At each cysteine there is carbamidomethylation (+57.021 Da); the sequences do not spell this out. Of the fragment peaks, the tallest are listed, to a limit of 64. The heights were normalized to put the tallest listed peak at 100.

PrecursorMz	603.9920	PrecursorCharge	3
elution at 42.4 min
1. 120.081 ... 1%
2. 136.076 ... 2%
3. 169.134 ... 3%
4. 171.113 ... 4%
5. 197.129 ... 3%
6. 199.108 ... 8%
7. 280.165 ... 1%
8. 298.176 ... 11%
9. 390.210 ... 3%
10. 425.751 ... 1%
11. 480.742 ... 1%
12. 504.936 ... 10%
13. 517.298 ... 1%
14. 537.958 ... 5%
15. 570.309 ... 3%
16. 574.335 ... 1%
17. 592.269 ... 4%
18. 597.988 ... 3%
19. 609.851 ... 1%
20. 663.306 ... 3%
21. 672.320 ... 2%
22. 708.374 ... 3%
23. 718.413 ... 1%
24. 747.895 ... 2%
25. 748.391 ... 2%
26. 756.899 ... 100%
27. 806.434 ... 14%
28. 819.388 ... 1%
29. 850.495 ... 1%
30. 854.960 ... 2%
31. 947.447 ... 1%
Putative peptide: TPVPWRLPSLASDSQR
Conf.: 0.99
PTMs: none
Chemical formula: C80H128N24O24
Calculated monoisotopic mass: 1808.9533 Da
Matched intensity: 95%
Backbone bonds with an ion: 8 of 15
Measured neutral mass: 1808.954 Da
Labelled peaks: 756.90 (y13 2+) | 806.43 (y14 2+) | 298.18 (b3) | 504.94 (y13 3+) | 199.11 (b2) | 537.96 (y14 3+) | 171.11 (a2) | 592.27 (y5) | 597.99 (precursor-H2O 3+) | 708.37 (y12 2+) | 663.31 (y6) | 390.21 (y3) | 169.13 (internal PV-CO) | 197.13 (internal PV) | 570.31 (y15 3+) | 854.96 (y15 2+) | 748.39 (y13-NH3 2+) | 747.90 (y13-H2O 2+) | 280.17 (b3-H2O) | 850.50 (b7) | 574.34 (b10 2+) | 480.74 (y9 2+) | 425.75 (b7 2+) | 609.85 (b11 2+)

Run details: Conditions of this sample: run type: standard. Precursors were fragmented using HCD. The peptides are synthetic standards.